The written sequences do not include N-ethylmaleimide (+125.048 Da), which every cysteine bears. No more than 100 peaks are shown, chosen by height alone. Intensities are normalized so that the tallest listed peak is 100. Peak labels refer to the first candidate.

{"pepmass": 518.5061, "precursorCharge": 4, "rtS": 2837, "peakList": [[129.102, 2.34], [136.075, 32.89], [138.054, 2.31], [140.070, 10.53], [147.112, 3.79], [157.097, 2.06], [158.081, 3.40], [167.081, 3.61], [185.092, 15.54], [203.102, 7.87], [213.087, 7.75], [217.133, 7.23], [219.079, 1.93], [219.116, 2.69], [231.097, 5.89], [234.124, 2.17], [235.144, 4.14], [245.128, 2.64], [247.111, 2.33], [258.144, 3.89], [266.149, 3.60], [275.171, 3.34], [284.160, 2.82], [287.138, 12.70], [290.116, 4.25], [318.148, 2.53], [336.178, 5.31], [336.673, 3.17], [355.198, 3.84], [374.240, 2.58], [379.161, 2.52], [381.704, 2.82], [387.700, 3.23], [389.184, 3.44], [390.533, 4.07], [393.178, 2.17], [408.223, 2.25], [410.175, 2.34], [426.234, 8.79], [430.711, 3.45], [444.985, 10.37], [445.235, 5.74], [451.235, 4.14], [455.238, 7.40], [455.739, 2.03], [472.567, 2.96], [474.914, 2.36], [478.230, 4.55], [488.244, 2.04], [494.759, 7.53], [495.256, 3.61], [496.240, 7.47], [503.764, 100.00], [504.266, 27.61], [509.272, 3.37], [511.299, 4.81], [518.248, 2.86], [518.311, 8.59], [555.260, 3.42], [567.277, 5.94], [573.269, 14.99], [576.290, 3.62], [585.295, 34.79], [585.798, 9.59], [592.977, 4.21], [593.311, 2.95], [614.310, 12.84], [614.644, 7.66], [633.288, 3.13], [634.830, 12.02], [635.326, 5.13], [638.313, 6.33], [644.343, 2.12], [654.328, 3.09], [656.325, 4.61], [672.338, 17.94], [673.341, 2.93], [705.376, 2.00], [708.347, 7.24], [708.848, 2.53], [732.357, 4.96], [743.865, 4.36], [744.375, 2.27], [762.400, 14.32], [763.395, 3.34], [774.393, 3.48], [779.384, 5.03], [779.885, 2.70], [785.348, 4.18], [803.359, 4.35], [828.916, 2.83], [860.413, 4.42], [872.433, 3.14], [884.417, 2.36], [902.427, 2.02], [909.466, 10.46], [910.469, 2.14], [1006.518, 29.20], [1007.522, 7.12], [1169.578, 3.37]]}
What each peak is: 129.102 [y1-H2O] | 136.075 [imm(Y)] | 147.112 [y1] | 157.097 [internal PS-CO] | 167.081 [internal PS-H2O] | 185.092 [internal PS] | 203.102 [a2] | 213.087 [b2-H2O] | 217.133 [internal PF-CO] | 219.079 [internal AM[Oxidation]] | 219.116 [internal M[Oxidation]V-CO] | 231.097 [b2] | 245.128 [internal PF] | 247.111 [internal M[Oxidation]V] | 258.144 [y2-NH3] | 266.149 [internal PSV-H2O] | 275.171 [y2] | 284.160 [internal PSV] | 290.116 [internal AAM[Oxidation]] | 318.148 [internal AM[Oxidation]V] | 336.178 [y9³⁺] | 355.198 [internal PSVA] | 374.240 [y3] | 381.704 [y7²⁺] | 389.184 [internal VAAM[Oxidation]] | 390.533 [y10³⁺] | 410.175 [internal M[Oxidation]VY] | 426.234 [internal PSVAA] | 455.238 [y8²⁺] | 455.739 [y8²⁺+i] | 472.567 [y12³⁺] | 503.764 [y9²⁺] | 504.266 [y9²⁺+i] | 511.299 [y4] | 567.277 [b6-H2O] | 573.269 [internal PSVAAM[Oxidation]] | 614.310 [y17³⁺] | 614.644 [y17³⁺+i] | 633.288 [internal PFGGHH] | 634.830 [y11²⁺] | 635.326 [y11²⁺+i] | 638.313 [b7-H2O] | 656.325 [b7] | 705.376 [y6] | 708.347 [y12²⁺] | 708.848 [y12²⁺+i] | 743.865 [y13²⁺] | 762.400 [y7] | 779.384 [y14²⁺] | 779.885 [y14²⁺+i] | 785.348 [b8-H2O] | 803.359 [b8] | 828.916 [y15²⁺] | 872.433 [y16²⁺] | 884.417 [b9-H2O] | 902.427 [b9] | 909.466 [y8] | 910.469 [y8+i] | 1006.518 [y9] | 1007.522 [y9+i] | 1169.578 [y10]
Likeliest peptide: ETPSVAAM[Oxidation]VYPFGGHHVQK
Estimated probability: 0.99
Modifications: oxidation on M8; Mass error: -1.9 ppm; Matched intensity: 69%; Bond coverage: 16 of 18; Observed mass: 2069.995 Da; Stretches of unproven order: E1-T2, G14-H15

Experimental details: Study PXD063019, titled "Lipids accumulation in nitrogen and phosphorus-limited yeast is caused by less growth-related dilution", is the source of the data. Organisms in this study: Yarrowia lipolytica and Rhodotorula toruloides. Experimental condition: strain: IFO0880; material: cells; method: label-free data-dependent acquisition, Orbitrap Fusion Lumos. Protease: trypsin. How were the ions fragmented? By HCD.